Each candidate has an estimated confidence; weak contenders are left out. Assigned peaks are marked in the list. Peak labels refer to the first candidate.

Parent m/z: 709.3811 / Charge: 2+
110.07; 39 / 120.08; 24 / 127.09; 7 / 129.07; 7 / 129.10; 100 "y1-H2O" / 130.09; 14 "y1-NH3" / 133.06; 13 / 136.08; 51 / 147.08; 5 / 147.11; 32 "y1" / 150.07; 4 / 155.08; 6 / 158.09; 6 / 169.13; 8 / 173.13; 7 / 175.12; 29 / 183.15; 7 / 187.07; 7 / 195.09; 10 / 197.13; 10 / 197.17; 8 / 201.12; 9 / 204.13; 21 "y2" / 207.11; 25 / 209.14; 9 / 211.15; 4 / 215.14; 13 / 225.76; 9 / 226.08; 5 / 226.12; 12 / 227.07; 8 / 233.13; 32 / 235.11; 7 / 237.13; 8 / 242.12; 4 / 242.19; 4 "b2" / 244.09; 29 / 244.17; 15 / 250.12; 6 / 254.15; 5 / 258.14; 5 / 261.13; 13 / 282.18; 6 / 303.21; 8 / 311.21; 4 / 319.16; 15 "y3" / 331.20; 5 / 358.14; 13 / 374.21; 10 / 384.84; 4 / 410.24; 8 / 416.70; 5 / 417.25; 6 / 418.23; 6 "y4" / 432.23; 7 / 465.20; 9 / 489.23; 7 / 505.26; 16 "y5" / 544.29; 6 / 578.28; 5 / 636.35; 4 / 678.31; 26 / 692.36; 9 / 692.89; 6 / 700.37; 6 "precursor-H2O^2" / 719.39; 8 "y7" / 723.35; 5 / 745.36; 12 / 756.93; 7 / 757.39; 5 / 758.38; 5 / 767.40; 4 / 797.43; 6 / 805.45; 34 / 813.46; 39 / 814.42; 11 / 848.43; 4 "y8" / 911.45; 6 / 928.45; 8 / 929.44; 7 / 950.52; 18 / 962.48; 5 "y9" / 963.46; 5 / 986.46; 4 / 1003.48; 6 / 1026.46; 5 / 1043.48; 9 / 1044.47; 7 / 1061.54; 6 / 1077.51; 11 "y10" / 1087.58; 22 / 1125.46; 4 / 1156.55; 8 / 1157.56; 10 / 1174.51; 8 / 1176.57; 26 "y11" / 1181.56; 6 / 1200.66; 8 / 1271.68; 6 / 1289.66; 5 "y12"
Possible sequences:
1. KIVDNETISVDGK (prob. 90%)
Share of listed intensity explained: 23%
Cleavages seen: 11 of 12
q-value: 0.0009
Observed mass: 1416.748 Da
Specificity: one end was not made by the enzyme
Stretches of unproven order: T7-I8

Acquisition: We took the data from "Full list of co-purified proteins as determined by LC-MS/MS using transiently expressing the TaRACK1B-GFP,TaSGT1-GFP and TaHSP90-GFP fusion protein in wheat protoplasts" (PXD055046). In terms of species, the sample is from Triticum aestivum. Experimental condition: material: protoplasts; genotype: transient expression of TaSGT1-GFP; treatment: bait TaSGT1-GFP; time: 16 h after transfection; extract: immunoprecipitation eluate. The proteins underwent trypsin digestion. Fragmentation was carried out by HCD.